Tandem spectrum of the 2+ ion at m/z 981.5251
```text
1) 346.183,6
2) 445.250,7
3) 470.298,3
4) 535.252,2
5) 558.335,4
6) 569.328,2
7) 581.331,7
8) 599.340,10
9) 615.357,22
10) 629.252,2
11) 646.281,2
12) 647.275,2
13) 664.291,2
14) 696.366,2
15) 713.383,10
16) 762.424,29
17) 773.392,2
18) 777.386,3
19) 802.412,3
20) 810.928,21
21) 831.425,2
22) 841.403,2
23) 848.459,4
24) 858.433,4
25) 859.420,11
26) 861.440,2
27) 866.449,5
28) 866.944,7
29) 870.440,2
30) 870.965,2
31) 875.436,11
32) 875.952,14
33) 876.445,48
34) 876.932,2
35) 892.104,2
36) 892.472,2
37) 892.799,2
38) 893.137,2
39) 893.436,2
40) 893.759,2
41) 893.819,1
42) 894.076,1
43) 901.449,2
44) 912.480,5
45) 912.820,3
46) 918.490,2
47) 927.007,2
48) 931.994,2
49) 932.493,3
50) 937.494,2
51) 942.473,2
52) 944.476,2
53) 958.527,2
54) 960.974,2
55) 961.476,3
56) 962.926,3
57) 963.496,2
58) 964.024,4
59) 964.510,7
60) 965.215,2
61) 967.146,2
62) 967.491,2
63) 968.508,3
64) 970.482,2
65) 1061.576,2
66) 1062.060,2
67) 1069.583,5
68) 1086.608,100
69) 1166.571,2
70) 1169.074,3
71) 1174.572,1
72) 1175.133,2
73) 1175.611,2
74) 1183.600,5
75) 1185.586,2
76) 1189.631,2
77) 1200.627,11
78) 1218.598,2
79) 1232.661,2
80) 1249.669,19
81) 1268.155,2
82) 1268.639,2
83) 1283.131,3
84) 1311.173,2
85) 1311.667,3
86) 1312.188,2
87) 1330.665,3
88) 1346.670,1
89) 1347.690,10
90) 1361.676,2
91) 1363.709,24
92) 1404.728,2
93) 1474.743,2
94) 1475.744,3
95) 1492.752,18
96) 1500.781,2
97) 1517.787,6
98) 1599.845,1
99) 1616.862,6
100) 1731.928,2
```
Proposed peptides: {"VLEKENYPNIFGLVNGR": 0.99}
Modifications: none; Molecular formula: C89H140N24O26; Explained intensity: 72%; Backbone bonds with an ion: 11 of 16; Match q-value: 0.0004; Observed mass: 1961.036 Da; Stretches of unproven order: L2-E3, P8-I10, N15-R17
Ion assignments: 346.183 y3 | 445.250 y4 | 558.335 y5 | 615.357 y6 | 762.424 y7 | 1086.608 y10 | 1249.669 y11 | 1363.709 y12 | 1492.752 y13 | 810.928 y14^2 | 931.994 y16^2 | 470.298 b4 | 599.340 b5 | 713.383 b6 | 876.445 b7 | 1200.627 b10 | 1347.690 b11 | 1404.728 b12 | 1517.787 b13 | 1616.862 b14 | 1069.583 y10-NH3 | 1346.670 y12-NH3 | 1474.743 y13-H2O | 1475.744 y13-NH3 | 802.412 y14-NH3^2 | 866.449 y15-H2O^2 | 866.944 y15-NH3^2 | 581.331 b5-H2O | 858.433 b7-H2O | 859.420 b7-NH3 | 1183.600 b10-NH3 | 1330.665 b11-NH3 | 1500.781 b13-NH3 | 1599.845 b14-NH3 | 535.252 internal KENY | 932.493 y16^2 13C

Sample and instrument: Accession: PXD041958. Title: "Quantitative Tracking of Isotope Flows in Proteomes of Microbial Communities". Recorded for this sample: organism: acid mine drainage microbial community; material: biofilm; time: time point 0; setting: laboratory bioreactor, 40 °C, aerobic. The digestion used trypsin. Mass spectrometer LTQ Orbitrap Velos, fragmentation CID.